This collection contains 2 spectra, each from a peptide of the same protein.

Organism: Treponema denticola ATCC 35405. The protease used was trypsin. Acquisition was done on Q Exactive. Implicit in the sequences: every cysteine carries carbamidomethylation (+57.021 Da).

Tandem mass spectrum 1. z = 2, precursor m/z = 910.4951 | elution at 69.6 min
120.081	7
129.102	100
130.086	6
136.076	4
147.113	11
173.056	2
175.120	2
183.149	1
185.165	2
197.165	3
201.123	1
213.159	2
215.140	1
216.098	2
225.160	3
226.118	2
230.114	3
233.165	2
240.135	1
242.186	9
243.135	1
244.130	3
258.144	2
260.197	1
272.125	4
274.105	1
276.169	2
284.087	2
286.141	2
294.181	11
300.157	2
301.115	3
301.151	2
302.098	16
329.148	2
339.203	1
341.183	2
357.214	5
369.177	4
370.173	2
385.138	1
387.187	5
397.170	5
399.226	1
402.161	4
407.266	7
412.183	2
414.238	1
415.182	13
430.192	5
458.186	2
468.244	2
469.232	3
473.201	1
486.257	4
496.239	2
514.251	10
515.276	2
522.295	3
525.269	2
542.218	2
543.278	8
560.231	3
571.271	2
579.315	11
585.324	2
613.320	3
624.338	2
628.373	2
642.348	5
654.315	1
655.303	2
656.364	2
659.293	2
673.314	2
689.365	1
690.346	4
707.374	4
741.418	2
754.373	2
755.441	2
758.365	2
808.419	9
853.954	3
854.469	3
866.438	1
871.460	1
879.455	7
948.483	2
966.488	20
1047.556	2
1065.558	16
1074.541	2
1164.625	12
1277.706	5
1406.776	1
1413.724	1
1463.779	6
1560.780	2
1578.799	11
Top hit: IKN(deam)GEIVVSATQGDLFK
Confidence: firm, 99%
Explained peaks: [(129.102, "y1-H2O"), (966.488, "y9"), (302.098, "N(deam)GE internal"), (1065.558, "y10"), (415.182, "N(deam)GEI internal"), (1164.625, "y11"), (147.113, "y1"), (294.181, "y2"), (1578.799, "y15"), (579.315, "y5"), (242.186, "b2"), (808.419, "y7"), (543.278, "b5"), (407.266, "y3"), (120.081, "F immonium"), (879.455, "y8"), (130.086, "y1-NH3"), (1463.779, "y14"), (357.214, "b3"), (1277.706, "y12"), (430.192, "KN(deam)GE internal"), (707.374, "y6"), (402.161, "TQGD internal"), (690.346, "y6-NH3"), (301.115, "QGD internal"), (522.295, "y4"), (853.954, "y16++"), (230.114, "TQ internal"), (225.160, "b2-NH3"), (244.130, "KN(deam) internal"), (258.144, "VSA internal"), (286.141, "GDL internal"), (525.269, "b5-H2O"), (755.441, "b7"), (213.159, "IV internal"), (276.169, "y2-H2O"), (1560.780, "y15-H2O"), (948.483, "y9-H2O"), (301.151, "KN(deam)G internal"), (173.056, "N(deam)G internal"), (185.165, "IV-CO internal"), (284.087, "N(deam)GE-H2O internal"), (1047.556, "y10-H2O"), (300.157, "GEI internal"), (656.364, "b6"), (399.226, "GEIV internal"), (689.365, "y6-H2O"), (240.135, "VSA-H2O internal"), (1413.724, "b14"), (243.135, "EI internal"), (339.203, "b3-H2O"), (215.140, "EI-CO internal"), (414.238, "b4")]

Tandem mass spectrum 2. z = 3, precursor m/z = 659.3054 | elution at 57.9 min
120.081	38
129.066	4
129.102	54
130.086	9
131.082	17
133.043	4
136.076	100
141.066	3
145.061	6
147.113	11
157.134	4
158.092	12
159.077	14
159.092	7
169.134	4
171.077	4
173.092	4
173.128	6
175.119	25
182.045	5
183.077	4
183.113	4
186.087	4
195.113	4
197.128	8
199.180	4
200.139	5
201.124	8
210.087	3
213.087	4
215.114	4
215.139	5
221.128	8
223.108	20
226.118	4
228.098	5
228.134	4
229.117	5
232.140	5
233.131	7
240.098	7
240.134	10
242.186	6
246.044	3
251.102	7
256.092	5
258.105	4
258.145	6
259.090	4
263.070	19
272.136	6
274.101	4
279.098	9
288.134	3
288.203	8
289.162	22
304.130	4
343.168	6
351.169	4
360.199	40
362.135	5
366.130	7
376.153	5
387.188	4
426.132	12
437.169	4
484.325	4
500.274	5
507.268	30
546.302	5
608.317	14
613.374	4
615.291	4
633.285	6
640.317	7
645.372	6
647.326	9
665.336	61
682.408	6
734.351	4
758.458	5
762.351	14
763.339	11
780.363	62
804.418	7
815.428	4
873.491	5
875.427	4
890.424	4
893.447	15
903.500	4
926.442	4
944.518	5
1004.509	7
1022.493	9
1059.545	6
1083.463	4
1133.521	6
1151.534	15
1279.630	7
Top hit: ASYDM(ox)IKEELN(deam)GTFAGGR
Confidence: firm, 99%
Explained peaks: [(136.076, "Y immonium"), (780.363, "y8"), (665.336, "y7"), (360.199, "y4"), (120.081, "F immonium"), (507.268, "y5"), (175.119, "y1"), (289.162, "y3"), (223.108, "SY-CO internal"), (263.070, "DM(ox) internal"), (131.082, "a2"), (893.447, "y9"), (1151.534, "y11"), (159.077, "b2"), (762.351, "y8-H2O"), (608.317, "y6"), (158.092, "y1-NH3"), (426.132, "YDM(ox) internal"), (763.339, "y8-NH3"), (240.134, "KE-H2O internal"), (647.326, "y7-H2O"), (279.098, "YD internal"), (1022.493, "y10"), (201.124, "LN(deam)-CO internal"), (640.317, "y12++"), (251.102, "SY internal"), (366.130, "SYD internal"), (1279.630, "y12"), (1133.521, "y11-H2O"), (272.136, "y3-NH3"), (343.168, "y4-NH3"), (242.186, "IK internal"), (633.285, "b6-CH4SO"), (258.145, "KE internal"), (500.274, "IKEE internal"), (232.140, "y2"), (229.117, "LN(deam) internal"), (256.092, "N(deam)GT-H2O internal"), (376.153, "DM(ox)I internal"), (274.101, "N(deam)GT internal"), (387.188, "KEE internal"), (304.130, "b3-H2O"), (129.066, "AG internal"), (437.169, "b4"), (215.114, "y2-NH3"), (186.087, "AGG internal"), (890.424, "b8-CH4SO"), (1083.463, "b9"), (141.066, "b2-H2O")]

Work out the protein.
Membrane lipoprotein TmpC, putative (TDE_1950, Q73LB5).

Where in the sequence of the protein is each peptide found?
ASYDMIKEELNGTFAGGR (289-306), IKNGEIVVSATQGDLFK (341-357).

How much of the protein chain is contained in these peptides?
The protein has 357 residues and they cover 35 of them (10%).